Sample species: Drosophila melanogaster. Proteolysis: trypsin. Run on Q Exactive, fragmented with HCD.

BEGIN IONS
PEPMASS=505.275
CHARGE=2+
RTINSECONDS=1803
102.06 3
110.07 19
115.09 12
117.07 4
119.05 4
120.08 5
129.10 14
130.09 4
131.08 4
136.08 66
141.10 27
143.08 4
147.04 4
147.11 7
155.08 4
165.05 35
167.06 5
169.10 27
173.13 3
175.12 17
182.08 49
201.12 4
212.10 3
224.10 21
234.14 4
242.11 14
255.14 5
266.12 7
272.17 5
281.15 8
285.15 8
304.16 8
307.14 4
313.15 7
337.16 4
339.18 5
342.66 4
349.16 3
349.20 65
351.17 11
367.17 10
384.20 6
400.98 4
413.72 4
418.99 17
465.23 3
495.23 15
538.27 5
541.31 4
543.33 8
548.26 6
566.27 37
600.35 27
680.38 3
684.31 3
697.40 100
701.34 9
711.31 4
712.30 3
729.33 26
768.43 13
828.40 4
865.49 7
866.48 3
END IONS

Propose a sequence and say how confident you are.
GSPAPGGTLPR, probability 99%

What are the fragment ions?
117.07 a2 | 175.12 y1 | 212.10 internal-PGG | 224.10 b3-H2O | 242.11 b3 | 255.14 y2-NH3 | 272.17 y2 | 285.15 a4 | 313.15 b4 | 349.20 y7^2 | 543.33 y5 | 600.35 y6 | 680.38 y7-NH3 | 697.40 y7 | 768.43 y8 | 865.49 y9